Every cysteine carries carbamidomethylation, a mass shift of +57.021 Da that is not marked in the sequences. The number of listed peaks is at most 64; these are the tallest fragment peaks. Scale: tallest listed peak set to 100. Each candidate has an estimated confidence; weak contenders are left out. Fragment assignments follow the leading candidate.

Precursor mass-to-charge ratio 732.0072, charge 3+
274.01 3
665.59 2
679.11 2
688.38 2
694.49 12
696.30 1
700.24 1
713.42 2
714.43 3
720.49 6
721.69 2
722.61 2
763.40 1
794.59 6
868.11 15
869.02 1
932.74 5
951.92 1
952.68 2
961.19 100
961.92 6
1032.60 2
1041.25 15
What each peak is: 961.19 = y16(2+), 868.11 = y14(2+), 1041.25 = y17(2+), 694.49 = y17(3+), 794.59 = y13(2+), 932.74 = y15(2+), 274.01 = b2
Putative peptide: LCGEFEEQSTYSPYRTVK [45%]; ICGEFEEQSTYSPYRTVK [45%]
The I/L forms fit the peaks equally well.
Neutral mass: 2193.000 Da

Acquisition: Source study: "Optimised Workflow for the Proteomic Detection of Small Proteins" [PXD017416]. The sample analysed here came from Bacillus subtilis subsp. subtilis str. 168. Experimental condition: strain: 168 trp+; material: cells (intracellular proteins); extract: Lys-C digest; method: LTQ Orbitrap Elite, CID. Fragmentation mode: CID. Expect fragment mass errors of up to 0.5 m/z.